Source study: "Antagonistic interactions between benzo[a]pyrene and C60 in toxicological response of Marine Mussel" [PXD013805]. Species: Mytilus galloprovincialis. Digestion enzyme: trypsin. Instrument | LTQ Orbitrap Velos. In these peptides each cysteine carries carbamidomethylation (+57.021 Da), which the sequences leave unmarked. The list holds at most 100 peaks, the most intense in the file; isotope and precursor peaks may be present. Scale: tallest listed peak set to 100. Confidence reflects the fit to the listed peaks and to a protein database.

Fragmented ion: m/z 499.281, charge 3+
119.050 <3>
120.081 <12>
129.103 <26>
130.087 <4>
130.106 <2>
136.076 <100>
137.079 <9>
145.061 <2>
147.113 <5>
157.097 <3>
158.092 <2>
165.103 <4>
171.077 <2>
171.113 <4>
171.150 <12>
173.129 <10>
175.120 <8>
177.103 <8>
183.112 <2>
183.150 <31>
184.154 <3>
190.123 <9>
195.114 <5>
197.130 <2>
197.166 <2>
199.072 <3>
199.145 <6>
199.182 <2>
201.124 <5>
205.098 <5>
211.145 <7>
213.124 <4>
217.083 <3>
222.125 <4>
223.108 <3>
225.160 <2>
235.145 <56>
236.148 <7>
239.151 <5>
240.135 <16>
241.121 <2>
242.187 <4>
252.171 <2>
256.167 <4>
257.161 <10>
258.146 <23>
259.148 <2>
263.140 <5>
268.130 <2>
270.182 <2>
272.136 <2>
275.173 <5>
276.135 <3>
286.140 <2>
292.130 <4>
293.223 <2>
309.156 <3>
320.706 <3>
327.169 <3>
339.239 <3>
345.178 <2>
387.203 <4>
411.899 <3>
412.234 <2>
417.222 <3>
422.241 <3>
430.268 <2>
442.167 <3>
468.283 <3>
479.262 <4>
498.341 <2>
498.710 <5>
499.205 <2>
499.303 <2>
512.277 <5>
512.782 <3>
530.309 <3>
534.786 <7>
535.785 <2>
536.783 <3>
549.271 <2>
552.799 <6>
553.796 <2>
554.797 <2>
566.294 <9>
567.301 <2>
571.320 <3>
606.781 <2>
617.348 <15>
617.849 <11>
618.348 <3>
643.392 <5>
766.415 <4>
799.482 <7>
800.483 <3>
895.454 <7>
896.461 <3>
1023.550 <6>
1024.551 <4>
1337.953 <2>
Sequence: YVPLKESISGFQK
Reliability: high, 99%
Other contenders: n/a
Mods: none
Intensity explained: 73%
Backbone bonds with an ion: 9 of 12
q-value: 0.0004
Residues whose order the peaks leave open: Y1-V2, P3-L4, S7-I8
Ion assignments:
- 120.081: Imm-F
- 129.103: y1-H2O
- 130.087: y1-NH3
- 130.106: y1-H2O M+1
- 136.076: Imm-Y
- 137.079: Imm-Y M+1
- 145.061: internal SG
- 147.113: y1
- 173.129: internal SI-CO
- 177.103: internal GF-CO
- 183.112: internal SI-H2O
- 183.150: internal PL-CO
- 184.154: internal PL-CO M+1
- 197.130: internal VP
- 199.072: internal ES-H2O
- 201.124: internal SI
- 205.098: internal GF
- 211.145: internal PL
- 217.083: internal ES
- 235.145: a2
- 236.148: a2 M+1
- 240.135: y4++
- 242.187: internal LK
- 257.161: y2-H2O
- 258.146: y2-NH3
- 259.148: y2-NH3 M+1
- 263.140: b2
- 275.173: y2
- 276.135: internal FQ
- 292.130: internal SGF
- 327.169: internal KES-H2O
- 339.239: internal PLK
- 345.178: internal KES
- 411.899: y11+++
- 412.234: y11+++ M+1
- 422.241: y3
- 468.283: internal PLKE
- 479.262: y4
- 512.277: y9++
- 512.782: y9++ M+1
- 549.271: y5-NH3
- 566.294: y5
- 567.301: y5 M+1
- 617.348: y11++
- 617.849: y11++ M+1
- 618.348: y11++ M+2
- 766.415: y7
- 895.454: y8
- 896.461: y8 M+1
- 1023.550: y9
- 1024.551: y9 M+1